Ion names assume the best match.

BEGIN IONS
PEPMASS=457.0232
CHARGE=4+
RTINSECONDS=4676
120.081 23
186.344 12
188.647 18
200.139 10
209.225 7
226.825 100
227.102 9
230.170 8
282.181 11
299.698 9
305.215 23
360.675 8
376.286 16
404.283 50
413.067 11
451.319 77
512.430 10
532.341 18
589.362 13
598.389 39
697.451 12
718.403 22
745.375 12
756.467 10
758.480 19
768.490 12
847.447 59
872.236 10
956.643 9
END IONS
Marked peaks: 120.08 [Imm-F] | 227.10 [int(EP)] | 282.18 [int(PLA)] | 299.70 [y2^2] | 305.22 [whole tag] | 376.29 [a1] | 404.28 [b1] | 451.32 [y1] | 532.34 [b2] | 589.36 [b3] | 598.39 [y2] | 697.45 [y3] | 718.40 [b4] | 768.49 [y4] | 847.45 [b5]
Putative peptide: (tmtpro)-VQGEEPLAVFK(tmtpro) (firm, 99%)
Mods: a TMTpro tag on the N-terminus and a TMTpro tag on K11
Molecular formula: C72[13C]14H139N15[15N]4O23
Calculated mass: 1824.0642 Da
Precursor mass error: -0.3 ppm
Matched intensity: 62%
Cleavages seen: 9 of 10
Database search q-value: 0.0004
Taxon: Bdellovibrio bacteriovorus
Measured neutral mass: 1824.064 Da
Residues whose order the peaks leave open: P6-L7

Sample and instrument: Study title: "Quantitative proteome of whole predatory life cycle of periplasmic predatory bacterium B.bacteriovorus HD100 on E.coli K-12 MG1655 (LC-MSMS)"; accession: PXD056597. organism=Bdellovibrio bacteriovorus HD100. Conditions of this sample: strain: HD100 and K-12 MG1655; material: cell pellet; genotype: wild type; medium: Ca/HEPES buffer. The enzyme used for digestion was trypsin. Note that the instrument was Orbitrap Fusion Lumos.